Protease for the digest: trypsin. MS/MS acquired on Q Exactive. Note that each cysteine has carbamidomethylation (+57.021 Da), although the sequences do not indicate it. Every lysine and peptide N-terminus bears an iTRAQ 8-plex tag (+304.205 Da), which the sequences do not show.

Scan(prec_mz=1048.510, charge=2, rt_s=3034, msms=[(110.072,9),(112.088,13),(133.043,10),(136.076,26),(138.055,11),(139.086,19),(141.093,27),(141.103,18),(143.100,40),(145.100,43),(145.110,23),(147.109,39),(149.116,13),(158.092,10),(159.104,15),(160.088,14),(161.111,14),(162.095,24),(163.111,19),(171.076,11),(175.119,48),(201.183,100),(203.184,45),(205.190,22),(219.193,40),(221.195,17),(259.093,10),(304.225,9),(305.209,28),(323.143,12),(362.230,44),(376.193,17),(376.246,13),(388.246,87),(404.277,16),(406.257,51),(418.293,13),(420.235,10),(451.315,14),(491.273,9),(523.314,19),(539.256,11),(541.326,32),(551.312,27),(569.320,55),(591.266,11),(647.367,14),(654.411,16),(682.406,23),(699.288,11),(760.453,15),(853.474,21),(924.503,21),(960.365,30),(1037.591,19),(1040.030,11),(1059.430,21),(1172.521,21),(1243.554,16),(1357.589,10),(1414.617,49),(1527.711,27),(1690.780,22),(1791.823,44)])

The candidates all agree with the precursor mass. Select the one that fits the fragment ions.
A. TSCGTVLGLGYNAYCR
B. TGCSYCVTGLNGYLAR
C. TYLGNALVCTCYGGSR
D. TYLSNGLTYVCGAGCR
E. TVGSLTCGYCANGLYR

Option C, TYLGNALVCTCYGGSR.

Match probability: 0.99
Identified fragments: 112.088 imm. R-NH3, 133.043 imm. C(cam), 136.076 imm. Y, 158.092 y1-NH3, 175.119 y1, 376.193 y4, 406.257 b1, 539.256 y5, 541.326 a2, 551.312 b2-H2O, 569.320 b2, 654.411 a3, 682.406 b3, 699.288 y6, 853.474 b5, 924.503 b6, 960.365 y8, 1037.591 b7, 1059.430 y9, 1172.521 y10, 1243.554 y11, 1357.589 y12, 1414.617 y13, 1527.711 y14, 1690.780 y15